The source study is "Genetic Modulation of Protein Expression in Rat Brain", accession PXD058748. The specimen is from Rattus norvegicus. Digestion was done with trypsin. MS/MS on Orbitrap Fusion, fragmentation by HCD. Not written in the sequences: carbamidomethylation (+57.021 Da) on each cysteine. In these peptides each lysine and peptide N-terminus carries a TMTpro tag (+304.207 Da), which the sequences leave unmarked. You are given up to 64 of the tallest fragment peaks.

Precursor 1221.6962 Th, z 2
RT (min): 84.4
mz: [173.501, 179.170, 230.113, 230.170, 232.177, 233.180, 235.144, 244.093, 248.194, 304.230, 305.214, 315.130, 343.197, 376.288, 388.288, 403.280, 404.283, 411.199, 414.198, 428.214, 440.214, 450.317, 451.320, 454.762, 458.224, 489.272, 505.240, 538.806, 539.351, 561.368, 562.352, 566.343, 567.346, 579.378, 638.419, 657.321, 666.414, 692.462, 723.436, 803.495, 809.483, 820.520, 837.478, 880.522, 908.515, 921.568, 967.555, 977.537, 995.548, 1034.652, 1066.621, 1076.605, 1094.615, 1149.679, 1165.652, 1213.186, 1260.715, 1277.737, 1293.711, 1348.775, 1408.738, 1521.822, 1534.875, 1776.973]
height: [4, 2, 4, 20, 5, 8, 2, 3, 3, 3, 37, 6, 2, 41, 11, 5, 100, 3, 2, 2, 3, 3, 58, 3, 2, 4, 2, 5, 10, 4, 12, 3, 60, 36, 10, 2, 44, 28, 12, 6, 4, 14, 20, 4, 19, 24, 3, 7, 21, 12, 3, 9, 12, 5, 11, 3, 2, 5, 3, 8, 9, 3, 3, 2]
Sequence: VYVGNASVAQDITQLQK
Match confidence: confident
Modified residues: only the fixed ones | Molecular formula: C96[13C]14H182N24[15N]4O33 | Theoretical neutral mass: 2441.3775 Da | Error: +0.1 ppm | Cleavages seen: 16 of 16 | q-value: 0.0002 | Protein: Dual specificity protein phosphatase (Dusp3, A0ABK0LDS2) | Residues: 63-79 | Protein's organism: Rattus norvegicus | Observed mass: 2441.378 Da | Stretches of unproven order: none
Fragment assignments:
451.320,y1 +K
579.378,y2 +Q
692.462,y3 +L
820.520,y4 +Q
921.568,y5 +T
1034.652,y6 +I
1149.679,y7 +D
1277.737,y8 +Q
1348.775,y9 +A
1534.875,y11 +SV
1776.973,y14 +GNA
404.283,b1 +V
567.346,b2 +Y
666.414,b3 +V
723.436,b4 +G
837.478,b5 +N
908.515,b6 +A
995.548,b7 +S
1094.615,b8 +V
1165.652,b9 +A
1293.711,b10 +Q
1408.738,b11 +D
1521.822,b12 +I
561.368,y2-18
562.352,y2-17
803.495,y4-17
1260.715,y8-17
977.537,b7-18
1076.605,b8-18
376.288,a1
539.351,a2
638.419,a3
809.483,a5
880.522,a6
967.555,a7
1066.621,a8
1213.186,precursor-17(2+)
230.113,internal-TQ
244.093,internal-QD
315.130,internal-AQD
343.197,internal-ITQ
414.198,internal-VAQD
428.214,internal-AQDI
458.224,internal-QDIT
305.214,tag ion